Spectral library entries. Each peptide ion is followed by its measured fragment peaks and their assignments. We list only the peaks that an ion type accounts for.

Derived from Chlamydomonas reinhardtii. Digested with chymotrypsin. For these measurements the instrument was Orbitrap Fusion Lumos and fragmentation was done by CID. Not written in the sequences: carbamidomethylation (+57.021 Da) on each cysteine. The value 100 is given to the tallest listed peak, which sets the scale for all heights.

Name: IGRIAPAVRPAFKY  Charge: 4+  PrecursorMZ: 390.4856
120.081:3% imm(F); 157.133:3% internal IA-CO; 182.081:1% y(1); 185.128:2% internal IA; 256.171:18% b(5)++;
299.219:3% a(3); 304.697:6% b(6)++; 327.214:4% b(3); 340.215:2% b(7)++; 350.202:76% y(9)+++;
373.882:2% y(10)+++; 398.251:15% internal GRIA; 440.755:8% y(7)++; 463.609:2% y(12)+++; 476.274:15% y(8)++;
482.617:52% y(13)+++; 511.336:27% b(5); 524.800:100% y(9)++; 625.380:2% b(12)++
Probability: 99%